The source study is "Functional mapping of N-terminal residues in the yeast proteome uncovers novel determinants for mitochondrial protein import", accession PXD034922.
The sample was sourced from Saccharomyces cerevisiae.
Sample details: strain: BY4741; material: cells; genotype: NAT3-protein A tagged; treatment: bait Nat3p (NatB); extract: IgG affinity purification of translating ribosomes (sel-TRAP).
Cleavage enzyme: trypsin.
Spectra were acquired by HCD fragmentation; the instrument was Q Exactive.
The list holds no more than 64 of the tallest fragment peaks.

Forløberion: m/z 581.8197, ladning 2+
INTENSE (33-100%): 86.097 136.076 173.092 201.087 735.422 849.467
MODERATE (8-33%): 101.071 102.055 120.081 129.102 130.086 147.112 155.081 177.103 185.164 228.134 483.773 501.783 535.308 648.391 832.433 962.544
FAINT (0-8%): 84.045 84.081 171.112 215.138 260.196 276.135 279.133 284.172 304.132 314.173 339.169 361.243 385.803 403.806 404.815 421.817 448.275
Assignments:
immonium L/I	86.097
b2	201.087
a2	173.092
y8	849.467
y7	735.422
y9	962.544
y5	535.308
y1	147.112
immonium E	102.055
y6	648.391
y1-H2O	129.102
int IN	228.134
y8-NH3	832.433
y1-NH3	130.086
immonium E-H2O	84.045
y4	448.275
immonium K-NH3	84.081
b3	314.173
y2	260.196
int TI	215.138
y3	361.243
Shortlist:
1. AEINSLSSTIK, probability 99%
Elemental formula: C49H87N13O19
Calculated monoisotopic mass: 1161.6241 Da
Mass error: +0.6 ppm
From protein: E3 ubiquitin-protein ligase BRE1 (BRE1, Q07457)
Protein positions: 265-275
Species: Saccharomyces cerevisiae
Neutral mass: 1161.625 Da
Order not shown by the fragments: A1-E2